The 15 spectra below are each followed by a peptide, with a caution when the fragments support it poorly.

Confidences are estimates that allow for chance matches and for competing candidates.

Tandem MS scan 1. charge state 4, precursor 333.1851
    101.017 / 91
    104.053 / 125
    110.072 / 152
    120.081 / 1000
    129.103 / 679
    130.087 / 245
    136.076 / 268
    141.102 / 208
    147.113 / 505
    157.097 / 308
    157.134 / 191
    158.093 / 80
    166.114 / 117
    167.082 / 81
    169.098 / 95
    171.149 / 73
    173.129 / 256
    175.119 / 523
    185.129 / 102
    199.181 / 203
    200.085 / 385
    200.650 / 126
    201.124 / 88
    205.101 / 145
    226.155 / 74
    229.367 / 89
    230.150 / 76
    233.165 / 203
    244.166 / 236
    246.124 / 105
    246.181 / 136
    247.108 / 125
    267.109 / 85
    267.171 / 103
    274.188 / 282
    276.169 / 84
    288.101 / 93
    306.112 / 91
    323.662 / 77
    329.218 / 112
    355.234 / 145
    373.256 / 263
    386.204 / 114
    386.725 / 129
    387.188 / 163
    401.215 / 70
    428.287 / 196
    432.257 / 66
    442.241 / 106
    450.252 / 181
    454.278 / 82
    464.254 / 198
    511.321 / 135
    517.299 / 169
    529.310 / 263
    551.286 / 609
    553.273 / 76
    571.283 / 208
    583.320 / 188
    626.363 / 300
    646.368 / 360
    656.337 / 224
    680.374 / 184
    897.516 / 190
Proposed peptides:
1) TKVVVTMEHSAK (prob. 90%)
Chemical formula: C57H100N16O18S
What each peak is:
mz,ion
104.05,M immonium
110.07,H immonium
129.10,y1-H2O
130.09,y1-NH3
147.11,y1
201.12,y2-NH3
230.15,b2
329.22,b3
428.29,b4
442.24,y4
553.27,y5-H2O
571.28,y5

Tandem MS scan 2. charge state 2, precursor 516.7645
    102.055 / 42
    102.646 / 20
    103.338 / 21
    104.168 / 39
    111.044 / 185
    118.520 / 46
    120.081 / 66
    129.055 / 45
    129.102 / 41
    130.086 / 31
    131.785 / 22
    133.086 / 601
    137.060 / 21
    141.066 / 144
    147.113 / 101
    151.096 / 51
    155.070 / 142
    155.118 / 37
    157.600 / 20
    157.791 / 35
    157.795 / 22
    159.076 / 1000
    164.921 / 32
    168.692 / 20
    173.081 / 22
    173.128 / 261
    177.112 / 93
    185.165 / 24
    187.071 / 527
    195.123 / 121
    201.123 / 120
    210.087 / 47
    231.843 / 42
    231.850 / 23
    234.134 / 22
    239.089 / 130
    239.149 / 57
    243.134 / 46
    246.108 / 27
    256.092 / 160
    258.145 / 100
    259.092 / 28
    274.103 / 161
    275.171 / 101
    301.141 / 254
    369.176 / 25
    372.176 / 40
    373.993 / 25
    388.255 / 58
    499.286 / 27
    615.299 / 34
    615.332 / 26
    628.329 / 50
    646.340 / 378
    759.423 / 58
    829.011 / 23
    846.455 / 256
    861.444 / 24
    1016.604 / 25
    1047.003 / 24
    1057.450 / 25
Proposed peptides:
1) DASLEELQK (prob. 99%)
Chemical formula: C43H73N11O18
What each peak is:
mz,ion
102.06,E immonium
129.10,y1-H2O
130.09,y1-NH3
147.11,y1
159.08,a2
173.13,internal SL-CO
187.07,b2
201.12,internal SL
243.13,internal LE
246.11,a3
256.09,b3-H2O
258.15,y2-NH3
259.09,internal EE
274.10,b3
275.17,y2
369.18,b4-H2O
372.18,internal LEE
388.26,y3
499.29,y4-H2O
628.33,y5-H2O
646.34,y5
759.42,y6
846.46,y7

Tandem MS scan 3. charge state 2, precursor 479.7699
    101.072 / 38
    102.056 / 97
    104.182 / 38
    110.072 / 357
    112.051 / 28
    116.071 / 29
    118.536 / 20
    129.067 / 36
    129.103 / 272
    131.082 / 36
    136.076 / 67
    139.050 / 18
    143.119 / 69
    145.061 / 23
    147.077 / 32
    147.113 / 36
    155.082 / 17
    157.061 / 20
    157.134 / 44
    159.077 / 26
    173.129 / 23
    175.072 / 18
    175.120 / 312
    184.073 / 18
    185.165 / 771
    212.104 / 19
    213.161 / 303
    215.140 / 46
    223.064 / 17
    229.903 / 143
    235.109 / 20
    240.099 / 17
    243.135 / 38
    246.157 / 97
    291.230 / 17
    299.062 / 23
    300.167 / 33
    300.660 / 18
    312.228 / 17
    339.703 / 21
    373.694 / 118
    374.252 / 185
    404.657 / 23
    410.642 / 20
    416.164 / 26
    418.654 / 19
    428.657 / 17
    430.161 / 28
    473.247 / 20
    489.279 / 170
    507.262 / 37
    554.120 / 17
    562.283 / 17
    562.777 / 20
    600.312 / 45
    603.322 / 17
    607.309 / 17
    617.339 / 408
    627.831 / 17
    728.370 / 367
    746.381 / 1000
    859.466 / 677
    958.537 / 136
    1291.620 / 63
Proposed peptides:
1) VLEQDKAR (prob. 99%)
Chemical formula: C40H71N13O14
What each peak is:
mz,ion
101.07,Q immonium
102.06,E immonium
175.12,y1
185.17,a2
213.16,b2
215.14,internal LE-CO
243.14,internal LE
246.16,y2
300.17,y5-H2O²⁺
300.66,y5-NH3²⁺
373.69,y6²⁺
374.25,y3
489.28,y4
600.31,y5-NH3
617.34,y5
728.37,y6-H2O
746.38,y6
859.47,y7
958.54,parent

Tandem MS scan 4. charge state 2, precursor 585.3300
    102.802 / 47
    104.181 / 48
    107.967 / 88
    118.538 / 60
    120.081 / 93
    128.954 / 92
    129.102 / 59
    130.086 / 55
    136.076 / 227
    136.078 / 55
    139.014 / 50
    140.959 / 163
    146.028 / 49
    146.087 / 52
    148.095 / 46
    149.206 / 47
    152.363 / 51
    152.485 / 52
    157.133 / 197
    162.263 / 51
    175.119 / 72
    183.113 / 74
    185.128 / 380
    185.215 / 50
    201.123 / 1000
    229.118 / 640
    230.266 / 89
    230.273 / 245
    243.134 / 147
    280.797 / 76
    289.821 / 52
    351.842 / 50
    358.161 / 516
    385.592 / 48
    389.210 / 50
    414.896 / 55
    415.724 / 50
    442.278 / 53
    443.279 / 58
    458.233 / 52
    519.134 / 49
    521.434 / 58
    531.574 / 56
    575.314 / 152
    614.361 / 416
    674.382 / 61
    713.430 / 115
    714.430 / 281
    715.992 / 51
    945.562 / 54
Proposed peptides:
1) DLEVVATPVAR (prob. 99%)
Chemical formula: C51H88N14O17
What each peak is:
mz,ion
175.12,y1
201.12,a2
229.12,b2
243.13,internal LE
358.16,b3
442.28,y4
614.36,y6
713.43,y7

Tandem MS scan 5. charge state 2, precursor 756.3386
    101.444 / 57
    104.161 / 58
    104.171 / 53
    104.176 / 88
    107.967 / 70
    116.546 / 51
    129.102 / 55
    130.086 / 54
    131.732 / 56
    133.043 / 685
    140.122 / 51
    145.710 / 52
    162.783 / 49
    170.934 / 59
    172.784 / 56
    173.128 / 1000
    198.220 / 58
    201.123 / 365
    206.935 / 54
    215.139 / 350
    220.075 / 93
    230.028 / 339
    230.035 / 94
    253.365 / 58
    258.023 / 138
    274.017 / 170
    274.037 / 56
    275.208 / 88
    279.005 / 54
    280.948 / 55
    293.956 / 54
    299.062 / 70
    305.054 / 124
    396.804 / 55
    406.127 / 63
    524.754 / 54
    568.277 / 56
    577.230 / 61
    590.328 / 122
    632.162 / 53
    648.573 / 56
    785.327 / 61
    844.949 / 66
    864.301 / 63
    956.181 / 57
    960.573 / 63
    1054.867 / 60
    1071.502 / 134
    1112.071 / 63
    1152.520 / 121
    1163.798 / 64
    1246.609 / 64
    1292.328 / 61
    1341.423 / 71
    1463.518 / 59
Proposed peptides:
1) SLC[+57.0215]SEETDWEKK (prob. 90%)
Chemical formula: C63H98N16O25S
What each peak is:
mz,ion
129.10,y1-H2O
130.09,y1-NH3
133.04,C(cam) immonium
173.13,a2
201.12,b2
275.21,y2
577.23,b5
590.33,y4

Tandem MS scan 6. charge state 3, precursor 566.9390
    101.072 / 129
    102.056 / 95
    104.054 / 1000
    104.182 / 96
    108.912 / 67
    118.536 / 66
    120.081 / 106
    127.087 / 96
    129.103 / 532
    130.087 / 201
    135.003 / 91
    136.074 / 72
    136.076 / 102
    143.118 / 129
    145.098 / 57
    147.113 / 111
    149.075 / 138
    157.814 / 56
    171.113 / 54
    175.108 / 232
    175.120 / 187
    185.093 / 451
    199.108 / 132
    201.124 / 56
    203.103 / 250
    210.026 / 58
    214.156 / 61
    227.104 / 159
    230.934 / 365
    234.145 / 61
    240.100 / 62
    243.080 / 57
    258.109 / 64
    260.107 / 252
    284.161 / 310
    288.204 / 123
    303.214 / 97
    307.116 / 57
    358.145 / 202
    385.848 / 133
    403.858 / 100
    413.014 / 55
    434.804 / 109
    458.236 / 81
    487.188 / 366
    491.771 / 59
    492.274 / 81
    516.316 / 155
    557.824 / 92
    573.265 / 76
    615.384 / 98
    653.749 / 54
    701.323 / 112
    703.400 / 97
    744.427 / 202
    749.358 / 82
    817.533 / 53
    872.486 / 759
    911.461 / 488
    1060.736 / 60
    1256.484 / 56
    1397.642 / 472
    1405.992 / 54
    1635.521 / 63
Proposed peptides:
1) TTVPEMEPLQDSHSK (prob. 99%)
Chemical formula: C71H115N19O27S
What each peak is:
mz,ion
101.07,Q immonium
102.06,E immonium
104.05,M immonium
129.10,y1-H2O
130.09,y1-NH3
147.11,y1
175.11,a2
185.09,b2-H2O
203.10,b2
234.15,y2
284.16,b3-H2O
358.15,internal PEM
458.24,y4
487.19,internal PEME
573.27,y5
701.32,y6
911.46,y8
1397.64,y12

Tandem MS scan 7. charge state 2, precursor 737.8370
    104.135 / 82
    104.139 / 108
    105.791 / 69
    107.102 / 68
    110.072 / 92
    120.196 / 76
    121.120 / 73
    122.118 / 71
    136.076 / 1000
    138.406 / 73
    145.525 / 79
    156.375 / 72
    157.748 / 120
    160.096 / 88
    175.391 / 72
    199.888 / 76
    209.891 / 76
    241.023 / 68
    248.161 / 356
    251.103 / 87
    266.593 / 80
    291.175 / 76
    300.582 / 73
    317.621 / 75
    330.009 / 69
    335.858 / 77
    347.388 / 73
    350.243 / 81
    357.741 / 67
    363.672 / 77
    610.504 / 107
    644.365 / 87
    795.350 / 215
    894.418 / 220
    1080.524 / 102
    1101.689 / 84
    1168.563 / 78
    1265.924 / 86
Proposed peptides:
1) GSYSSVVNSSGSDTK (prob. 90%)
Chemical formula: C59H95N17O27
What each peak is:
mz,ion
136.08,Y immonium
248.16,y2
251.10,internal SY
795.35,y8
894.42,y9
1080.52,y11

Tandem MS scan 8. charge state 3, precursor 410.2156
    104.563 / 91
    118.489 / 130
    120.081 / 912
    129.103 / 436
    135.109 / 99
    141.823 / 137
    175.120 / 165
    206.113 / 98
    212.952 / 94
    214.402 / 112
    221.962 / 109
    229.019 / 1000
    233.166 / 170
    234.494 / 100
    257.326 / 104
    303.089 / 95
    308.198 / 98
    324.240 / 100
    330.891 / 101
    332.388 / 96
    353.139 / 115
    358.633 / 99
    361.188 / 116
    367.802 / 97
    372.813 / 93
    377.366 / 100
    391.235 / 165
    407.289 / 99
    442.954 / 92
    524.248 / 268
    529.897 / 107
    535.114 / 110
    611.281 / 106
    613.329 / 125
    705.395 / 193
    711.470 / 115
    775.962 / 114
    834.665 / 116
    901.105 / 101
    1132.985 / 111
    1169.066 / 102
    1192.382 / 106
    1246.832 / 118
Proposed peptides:
1) KVYNISDFSR (prob. 90%)
Chemical formula: C55H85N15O17
What each peak is:
mz,ion
120.08,F immonium
175.12,y1
391.24,b3
524.25,y4
611.28,y5
705.40,b6

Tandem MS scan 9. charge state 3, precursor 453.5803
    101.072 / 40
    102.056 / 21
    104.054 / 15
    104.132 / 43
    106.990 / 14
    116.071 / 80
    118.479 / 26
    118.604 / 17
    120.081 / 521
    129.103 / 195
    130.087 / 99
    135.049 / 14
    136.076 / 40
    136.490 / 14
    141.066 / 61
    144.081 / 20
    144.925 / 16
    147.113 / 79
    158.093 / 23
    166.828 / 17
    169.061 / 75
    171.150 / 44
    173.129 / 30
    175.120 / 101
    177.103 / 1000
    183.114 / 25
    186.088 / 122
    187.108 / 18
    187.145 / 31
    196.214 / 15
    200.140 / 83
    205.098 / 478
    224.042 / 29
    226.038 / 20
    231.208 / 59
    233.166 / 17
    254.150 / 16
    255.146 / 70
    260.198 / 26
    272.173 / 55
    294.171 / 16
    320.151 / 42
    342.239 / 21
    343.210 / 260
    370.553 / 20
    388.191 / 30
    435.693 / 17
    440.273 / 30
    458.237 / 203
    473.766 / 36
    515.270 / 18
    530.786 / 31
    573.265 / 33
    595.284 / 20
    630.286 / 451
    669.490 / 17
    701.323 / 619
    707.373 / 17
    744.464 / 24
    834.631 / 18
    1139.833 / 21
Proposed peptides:
1) ANINSDNEKIIK (prob. 90%)
Chemical formula: C57H99N17O21
What each peak is:
mz,ion
102.06,E immonium
129.10,y1-H2O
130.09,y1-NH3
147.11,y1
158.09,a2
169.06,b2-NH3
186.09,b2
187.15,y3²⁺
260.20,y2
473.77,y8²⁺
530.79,y9²⁺
744.46,y6

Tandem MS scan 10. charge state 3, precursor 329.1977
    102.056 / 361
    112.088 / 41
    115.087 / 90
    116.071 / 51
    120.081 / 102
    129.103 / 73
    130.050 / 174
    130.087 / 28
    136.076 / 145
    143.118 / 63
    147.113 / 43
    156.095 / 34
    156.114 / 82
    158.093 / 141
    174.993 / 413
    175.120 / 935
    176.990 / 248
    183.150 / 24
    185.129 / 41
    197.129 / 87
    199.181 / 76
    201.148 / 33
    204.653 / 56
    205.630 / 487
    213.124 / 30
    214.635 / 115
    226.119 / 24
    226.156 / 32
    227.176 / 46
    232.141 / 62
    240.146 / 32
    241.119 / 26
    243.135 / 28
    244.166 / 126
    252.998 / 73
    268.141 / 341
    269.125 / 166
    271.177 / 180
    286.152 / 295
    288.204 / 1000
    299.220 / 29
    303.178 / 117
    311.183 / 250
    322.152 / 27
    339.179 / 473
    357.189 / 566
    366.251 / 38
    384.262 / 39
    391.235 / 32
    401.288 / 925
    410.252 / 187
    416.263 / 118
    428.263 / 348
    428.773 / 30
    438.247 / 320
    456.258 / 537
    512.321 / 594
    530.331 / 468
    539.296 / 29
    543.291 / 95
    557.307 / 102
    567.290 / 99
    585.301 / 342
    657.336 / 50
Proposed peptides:
1) ERAVELLR (prob. 99%)
Chemical formula: C42H76N14O13
What each peak is:
mz,ion
102.06,a1
112.09,R-NH3 immonium
158.09,y1-NH3
175.12,y1
199.18,internal LL-CO
201.15,y3²⁺
227.18,internal LL
243.14,internal EL
268.14,b2-H2O
269.13,b2-NH3
271.18,y2-NH3
286.15,b2
288.20,y2
339.18,b3-H2O
357.19,b3
384.26,y3-NH3
401.29,y3
428.26,a4
428.77,y7²⁺
438.25,b4-H2O
456.26,b4
512.32,y4-H2O
530.33,y4
557.31,a5
567.29,b5-H2O
585.30,b5

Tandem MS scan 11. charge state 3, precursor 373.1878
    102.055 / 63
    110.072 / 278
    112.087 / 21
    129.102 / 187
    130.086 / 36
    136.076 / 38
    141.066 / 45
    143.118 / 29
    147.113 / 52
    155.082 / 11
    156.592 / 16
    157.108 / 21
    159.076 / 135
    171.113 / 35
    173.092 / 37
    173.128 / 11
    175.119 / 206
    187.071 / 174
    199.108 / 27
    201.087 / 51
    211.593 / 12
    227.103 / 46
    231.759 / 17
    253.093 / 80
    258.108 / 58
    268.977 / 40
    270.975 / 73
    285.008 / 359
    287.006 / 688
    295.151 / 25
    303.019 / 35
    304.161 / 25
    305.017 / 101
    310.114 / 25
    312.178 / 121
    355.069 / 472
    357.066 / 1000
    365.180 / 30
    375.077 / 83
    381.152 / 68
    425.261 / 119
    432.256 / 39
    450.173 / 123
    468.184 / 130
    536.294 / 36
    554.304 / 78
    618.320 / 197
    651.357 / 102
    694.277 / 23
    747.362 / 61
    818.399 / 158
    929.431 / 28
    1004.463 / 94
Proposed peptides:
1) LGEAEGEKER (prob. 90%)
Chemical formula: C45H76N14O19
What each peak is:
mz,ion
102.06,E immonium
112.09,R-NH3 immonium
143.12,a2
157.11,y1-H2O
171.11,b2
175.12,y1
304.16,y2
365.18,y6-H2O²⁺
432.26,y3
618.32,y5
747.36,y6
818.40,y7
929.43,y8-H2O
1004.46,y9

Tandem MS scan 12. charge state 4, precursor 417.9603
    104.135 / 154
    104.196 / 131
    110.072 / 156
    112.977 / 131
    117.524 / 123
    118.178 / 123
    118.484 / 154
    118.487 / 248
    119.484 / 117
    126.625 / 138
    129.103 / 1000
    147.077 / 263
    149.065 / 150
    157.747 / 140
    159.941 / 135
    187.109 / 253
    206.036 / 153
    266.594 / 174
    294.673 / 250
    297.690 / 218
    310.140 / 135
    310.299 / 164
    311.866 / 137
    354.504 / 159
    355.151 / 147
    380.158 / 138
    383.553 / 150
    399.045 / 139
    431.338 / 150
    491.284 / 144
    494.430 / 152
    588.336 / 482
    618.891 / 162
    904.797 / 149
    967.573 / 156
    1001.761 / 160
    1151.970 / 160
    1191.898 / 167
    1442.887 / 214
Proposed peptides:
1) VSSETHQGPGTPESKK (prob. 60%)
What each peak is:
mz,ion
110.07,H immonium
129.10,y1-H2O
187.11,b2
294.67,y5²⁺
491.28,y4
588.34,y5

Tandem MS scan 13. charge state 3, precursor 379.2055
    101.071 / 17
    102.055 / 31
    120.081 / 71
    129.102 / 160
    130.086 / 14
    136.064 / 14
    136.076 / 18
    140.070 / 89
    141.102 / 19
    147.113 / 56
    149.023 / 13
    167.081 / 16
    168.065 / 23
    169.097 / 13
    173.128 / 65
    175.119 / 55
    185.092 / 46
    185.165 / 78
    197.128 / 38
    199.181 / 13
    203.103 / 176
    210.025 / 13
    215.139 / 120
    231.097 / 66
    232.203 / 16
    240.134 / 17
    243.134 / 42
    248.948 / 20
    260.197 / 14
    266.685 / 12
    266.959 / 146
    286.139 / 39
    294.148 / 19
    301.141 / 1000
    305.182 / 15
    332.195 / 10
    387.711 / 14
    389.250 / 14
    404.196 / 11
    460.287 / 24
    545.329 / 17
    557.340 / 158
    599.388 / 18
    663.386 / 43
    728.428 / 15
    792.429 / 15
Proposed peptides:
1) TEIEKLQM[+15.9949]K (prob. 90%)
Chemical formula: C48H86N12O17S
What each peak is:
mz,ion
101.07,Q immonium
102.06,E immonium
129.10,y1-H2O
130.09,y1-NH3
147.11,y1
203.10,a2
231.10,b2
294.15,y2
332.20,y5²⁺
387.71,y6-H2O²⁺
404.20,y3-H2O
599.39,y5-CH4SO
663.39,y5
728.43,y6-CH4SO
792.43,y6

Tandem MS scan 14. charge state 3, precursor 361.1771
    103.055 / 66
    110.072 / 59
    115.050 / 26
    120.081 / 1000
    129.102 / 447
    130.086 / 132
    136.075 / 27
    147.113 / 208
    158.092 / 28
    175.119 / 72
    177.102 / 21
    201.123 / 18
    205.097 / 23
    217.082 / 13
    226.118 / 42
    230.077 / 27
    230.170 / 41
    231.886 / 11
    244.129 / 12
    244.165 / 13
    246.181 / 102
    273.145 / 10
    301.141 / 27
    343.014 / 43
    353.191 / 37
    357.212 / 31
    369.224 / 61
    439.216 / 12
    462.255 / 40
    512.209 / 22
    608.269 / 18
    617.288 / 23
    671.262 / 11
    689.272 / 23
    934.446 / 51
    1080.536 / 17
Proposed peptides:
1) FGGDDKSEVK (prob. 99%)
Chemical formula: C46H72N12O18
What each peak is:
mz,ion
115.05,internal GG
120.08,F immonium
129.10,y1-H2O
130.09,y1-NH3
147.11,y1
177.10,a2
205.10,b2
217.08,internal SE
230.08,internal GGD
244.13,internal DK
246.18,y2
353.19,y6²⁺
357.21,y3-H2O
439.22,y8²⁺
462.26,y4
934.45,y9

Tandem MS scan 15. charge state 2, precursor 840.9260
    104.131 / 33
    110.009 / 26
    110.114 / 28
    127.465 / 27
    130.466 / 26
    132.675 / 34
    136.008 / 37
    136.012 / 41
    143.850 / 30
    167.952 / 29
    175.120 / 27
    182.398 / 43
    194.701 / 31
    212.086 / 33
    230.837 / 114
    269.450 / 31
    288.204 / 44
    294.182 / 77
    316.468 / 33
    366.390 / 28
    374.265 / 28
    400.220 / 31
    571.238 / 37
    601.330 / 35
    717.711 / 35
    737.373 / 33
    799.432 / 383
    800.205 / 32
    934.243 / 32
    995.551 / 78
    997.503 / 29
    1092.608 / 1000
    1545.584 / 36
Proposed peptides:
1) VEDSGTPPVPTPSEIR (prob. 90%)
Chemical formula: C72H117N19O27
What each peak is:
mz,ion
175.12,y1
288.20,y2
294.18,internal PPV
400.22,y3-NH3
571.24,b6-H2O
601.33,y5
799.43,y7
995.55,y9
1092.61,y10

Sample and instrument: Taxonomy: Mus musculus. Protein digestion was performed with trypsin. Spectra were acquired on Q Exactive HF. The software merged each recognised isotope cluster into one peak at charge 1.